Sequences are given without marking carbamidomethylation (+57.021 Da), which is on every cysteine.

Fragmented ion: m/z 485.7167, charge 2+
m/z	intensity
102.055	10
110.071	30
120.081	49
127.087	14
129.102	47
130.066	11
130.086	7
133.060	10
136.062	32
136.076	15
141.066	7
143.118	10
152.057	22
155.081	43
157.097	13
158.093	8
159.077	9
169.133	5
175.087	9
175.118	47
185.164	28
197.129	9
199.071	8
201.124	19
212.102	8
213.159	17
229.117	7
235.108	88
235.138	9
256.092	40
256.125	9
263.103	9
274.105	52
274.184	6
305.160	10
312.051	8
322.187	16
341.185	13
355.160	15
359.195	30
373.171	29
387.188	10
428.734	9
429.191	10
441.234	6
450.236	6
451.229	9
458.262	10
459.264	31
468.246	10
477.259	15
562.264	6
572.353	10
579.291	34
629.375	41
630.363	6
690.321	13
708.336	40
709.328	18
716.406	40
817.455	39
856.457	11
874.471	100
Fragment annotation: 175.118 -> y1 | 322.187 -> y2 | 451.229 -> y3 | 579.291 -> y4 | 708.336 -> y5 | 263.103 -> b2 | 158.093 -> y1-NH3 | 305.160 -> y2-NH3 | 562.264 -> y4-NH3 | 690.321 -> y5-H2O | 235.108 -> a2 | 102.055 -> immonium E | 120.081 -> immonium F
Candidates:
1. DFEQEFR: 0.99
Error: -0.4 ppm | Matched intensity: 26% | Backbone bonds with an ion: 5 of 6 | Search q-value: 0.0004 | Source protein: DNA 3'-5' helicase (uvrD, Q1LK20) | Location: 267-273 | Taxon: Cupriavidus metallidurans | Order not fixed by the main ion series: D1-F2

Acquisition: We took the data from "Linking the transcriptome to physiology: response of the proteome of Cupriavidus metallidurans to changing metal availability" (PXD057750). Source species: Cupriavidus metallidurans CH34. Conditions of this sample: medium: Tris-buffered mineral salt medium with sodium gluconate. For digestion, trypsin was used. Mass spectrometer: Orbitrap Exploris 480. Fragmentation method: HCD.